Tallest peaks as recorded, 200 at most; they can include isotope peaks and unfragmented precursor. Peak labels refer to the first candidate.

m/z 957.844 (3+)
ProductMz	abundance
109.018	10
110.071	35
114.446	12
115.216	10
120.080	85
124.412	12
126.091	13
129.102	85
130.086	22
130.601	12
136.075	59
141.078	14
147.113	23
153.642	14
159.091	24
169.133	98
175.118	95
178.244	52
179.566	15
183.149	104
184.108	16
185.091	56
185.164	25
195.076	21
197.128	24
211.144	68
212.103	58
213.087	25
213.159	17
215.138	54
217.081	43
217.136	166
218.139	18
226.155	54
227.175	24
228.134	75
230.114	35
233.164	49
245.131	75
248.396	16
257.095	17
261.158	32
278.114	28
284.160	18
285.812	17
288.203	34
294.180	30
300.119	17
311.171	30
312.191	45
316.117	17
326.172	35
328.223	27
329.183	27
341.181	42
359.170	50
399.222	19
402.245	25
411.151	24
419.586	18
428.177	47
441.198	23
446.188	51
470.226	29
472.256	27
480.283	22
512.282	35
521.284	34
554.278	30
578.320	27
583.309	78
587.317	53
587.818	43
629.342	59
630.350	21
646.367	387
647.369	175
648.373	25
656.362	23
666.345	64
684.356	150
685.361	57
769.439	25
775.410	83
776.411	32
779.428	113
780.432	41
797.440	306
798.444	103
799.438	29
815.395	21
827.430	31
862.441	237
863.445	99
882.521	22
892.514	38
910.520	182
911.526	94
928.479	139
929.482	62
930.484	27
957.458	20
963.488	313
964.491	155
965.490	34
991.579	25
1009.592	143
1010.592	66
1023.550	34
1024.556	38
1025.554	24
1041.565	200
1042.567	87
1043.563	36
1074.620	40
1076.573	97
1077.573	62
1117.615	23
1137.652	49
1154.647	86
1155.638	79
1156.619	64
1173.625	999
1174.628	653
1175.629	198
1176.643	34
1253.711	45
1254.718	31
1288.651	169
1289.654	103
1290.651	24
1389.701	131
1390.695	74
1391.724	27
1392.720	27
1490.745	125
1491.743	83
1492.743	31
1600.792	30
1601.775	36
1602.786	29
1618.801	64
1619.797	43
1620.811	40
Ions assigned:
120.080: Imm-F
175.118: y1+
183.149: internal PL-CO
185.091: internal DP-CO
185.164: internal LV-CO
197.128: internal LT-H2O
211.144: internal PL
212.103: internal QT-H2O
213.087: internal DP
213.159: internal LV
215.138: internal LT
217.081: internal TD
217.136: a2+
218.139: a2+ isotope
226.155: internal PK
227.175: internal IL
228.134: internal VQ
230.114: internal QT
245.131: b2+
288.203: y2+
294.180: internal PLT-H2O
311.171: internal VQT-H2O
312.191: internal PLT
326.172: internal DPL
328.223: internal LTI
329.183: internal VQT
341.181: internal PKD
359.170: internal PFN
399.222: internal PLTS
402.245: y3+
446.188: internal QTTD
470.226: internal PKDE
472.256: internal PFNL
512.282: b9-H2O++
521.284: b9++
583.309: internal PKDEL
587.317: y10++
587.818: y10++ isotope
629.342: y5-NH3+
630.350: y5-NH3+ isotope
646.367: y5+
647.369: y5+ isotope
648.373: y5+ 2nd isotope
684.356: internal PKDELT
685.361: internal PKDELT isotope
775.410: y6+
776.411: y6+ isotope
799.438: a7+
827.430: b7+
862.441: y7+
863.445: y7+ isotope
928.479: b8+
929.482: b8+ isotope
930.484: b8+ 2nd isotope
963.488: y8+
964.491: y8+ isotope
965.490: y8+ 2nd isotope
1023.550: b9-H2O+
1024.556: b9-H2O+ isotope
1025.554: b9-H2O+ 2nd isotope
1041.565: b9+
1042.567: b9+ isotope
1043.563: b9+ 2nd isotope
1076.573: y9+
1077.573: y9+ isotope
1154.647: b10+
1173.625: y10+
1174.628: y10+ isotope
1175.629: y10+ 2nd isotope
1253.711: b11+
1254.718: b11+ isotope
1288.651: y11+
1289.654: y11+ isotope
1290.651: y11+ 2nd isotope
1389.701: y12+
1390.695: y12+ isotope
1490.745: y13+
1491.743: y13+ isotope
1492.743: y13+ 2nd isotope
1600.792: y14-H2O+
1601.775: y14-NH3+
1602.786: y14-NH3+ isotope
1618.801: y14+
1619.797: y14+ isotope
1620.811: y14+ 2nd isotope
Interpretation: IMPKDELTILVQTTDPLTSEPFNLR
Assignment confidence: high, 99%
Mods: none; Bonds covered: 18 of 24

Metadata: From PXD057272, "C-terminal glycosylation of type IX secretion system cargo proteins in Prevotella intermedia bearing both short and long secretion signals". The sample under study is from Prevotella intermedia ATCC 25611 = DSM 20706. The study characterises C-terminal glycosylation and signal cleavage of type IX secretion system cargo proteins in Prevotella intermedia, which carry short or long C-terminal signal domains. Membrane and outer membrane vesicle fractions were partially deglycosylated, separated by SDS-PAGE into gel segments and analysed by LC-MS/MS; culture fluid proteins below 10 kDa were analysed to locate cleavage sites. Conditions of this sample: strain: ATCC 25611; medium: brain-heart infusion and tryptic soy broth with hemin, vitamin K and cysteine; time: 24 h growth. The enzyme used for digestion was trypsin. Measured on Orbitrap Fusion Lumos.